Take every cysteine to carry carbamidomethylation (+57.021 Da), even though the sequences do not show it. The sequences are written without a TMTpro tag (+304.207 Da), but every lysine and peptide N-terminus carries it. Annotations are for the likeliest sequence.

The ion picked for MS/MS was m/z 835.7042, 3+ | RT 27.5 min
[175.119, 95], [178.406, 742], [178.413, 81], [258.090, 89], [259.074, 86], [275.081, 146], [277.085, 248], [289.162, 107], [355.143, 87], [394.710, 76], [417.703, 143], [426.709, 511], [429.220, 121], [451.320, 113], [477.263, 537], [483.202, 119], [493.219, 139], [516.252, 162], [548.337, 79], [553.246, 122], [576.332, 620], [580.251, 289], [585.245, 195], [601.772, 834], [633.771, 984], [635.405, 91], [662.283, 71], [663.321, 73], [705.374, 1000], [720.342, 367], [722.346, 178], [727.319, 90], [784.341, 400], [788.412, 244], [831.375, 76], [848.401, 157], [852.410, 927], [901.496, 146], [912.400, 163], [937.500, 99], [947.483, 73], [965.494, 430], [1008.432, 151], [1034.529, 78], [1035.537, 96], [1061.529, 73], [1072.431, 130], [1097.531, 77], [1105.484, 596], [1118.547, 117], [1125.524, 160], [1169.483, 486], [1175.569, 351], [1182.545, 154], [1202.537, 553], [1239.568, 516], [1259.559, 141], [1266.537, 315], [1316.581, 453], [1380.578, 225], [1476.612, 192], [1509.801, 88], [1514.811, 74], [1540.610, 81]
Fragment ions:
y1 +R: 175.12
y2 +N: 289.16
y4 +GM[Oxidation]: 493.22
y5 +S: 580.25
y6 +F: 727.32
y7 +G: 784.34
y8 +Q: 912.40
y9 +C: 1072.43
y10 +P: 1169.48
y10 2+: 585.25
y11 +P: 1266.54
y11 2+: 633.77
y12 2+ +G: 662.28
y13 +G: 1380.58
y14 +C: 1540.61
b2 +GD: 477.26
b3 +V: 576.33
b4 +E: 705.37
b5 +M[Oxidation]: 852.41
b6 +L: 965.49
b7 +C: 1125.52
b8 +G: 1182.55
b9 +G: 1239.57
y4-CH4SO: 429.22
y5-CH4SO: 516.25
y6-CH4SO: 663.32
y7-CH4SO: 720.34
y8-CH4SO: 848.40
y9-CH4SO: 1008.43
y10-CH4SO: 1105.48
y10-CH4SO 2+: 553.25
y11-CH4SO: 1202.54
y11-CH4SO 2+: 601.77
y12-CH4SO: 1259.56
y13-CH4SO: 1316.58
y14-CH4SO: 1476.61
b5-CH4SO: 788.41
b6-CH4SO: 901.50
b6-H2O: 947.48
b7-CH4SO: 1061.53
b8-CH4SO: 1118.55
b9-CH4SO: 1175.57
a3: 548.34
a6: 937.50
a7: 1097.53
int(PC): 258.09
int(EM[Oxidation]-H2O): 259.07
int(CGG): 275.08
int(EM[Oxidation]): 277.09
int(PPC): 355.14
int(PPCQ): 483.20
Likeliest peptide: GDVEM[Oxidation]LCGGPPCQGFSGM[Oxidation]NR - confident, 99%
Monoisotopic mass: 2504.0877 Da | Bond coverage: 17 of 19 | From protein: DNA (cytosine-5)-methyltransferase 1 (DNMT1, P26358) | Residues: 1215-1234 | Taxon: Homo sapiens | Neutral mass: 2504.091 Da

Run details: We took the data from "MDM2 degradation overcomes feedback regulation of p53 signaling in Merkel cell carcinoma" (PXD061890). Organism: Homo sapiens. The proteins had been digested by trypsin. Precursors were fragmented using HCD; instrument: Orbitrap Fusion Lumos.